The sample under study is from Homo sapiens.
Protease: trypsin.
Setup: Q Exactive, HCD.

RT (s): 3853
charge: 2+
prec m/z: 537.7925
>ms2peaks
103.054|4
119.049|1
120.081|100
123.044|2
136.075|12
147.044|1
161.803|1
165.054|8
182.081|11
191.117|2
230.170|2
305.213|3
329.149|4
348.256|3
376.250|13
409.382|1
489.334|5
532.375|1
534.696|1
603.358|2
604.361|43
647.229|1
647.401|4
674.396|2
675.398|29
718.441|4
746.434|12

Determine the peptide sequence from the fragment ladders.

The precursor sits at m/z 537.7925 with charge 2+, so the neutral mass is 1073.570 Da.

The b series is read from the N-terminus and starts from a proton (1.007):
b1 376.250: +375.243 = A with the terminal +304.21
b2 489.334: +113.084 = L/I
b3 604.361: +115.027 = D
b4 675.398: +71.037 = A
b5 746.434: +71.036 = A
Step from the last b ion to MH+ less water: 310.13 = maybe F + Y; order not shown

Sequence with mass gaps: [+304.2071]-ALDAA<310.13>. Read L as L or I.

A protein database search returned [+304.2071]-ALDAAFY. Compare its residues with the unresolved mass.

310.13 Da is FY, whose residues add up to 310.132.
Calculated mass 1073.572 Da; observed 1073.570 Da.

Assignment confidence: 0.99
Interpreted peaks: 120.081 immonium F | 136.075 immonium Y | 182.081 y1 | 305.213 cleaved tag | 329.149 y2 | 348.256 a1 | 376.250 b1 | 489.334 b2 | 604.361 b3 | 647.401 a4 | 675.398 b4 | 718.441 a5 | 746.434 b5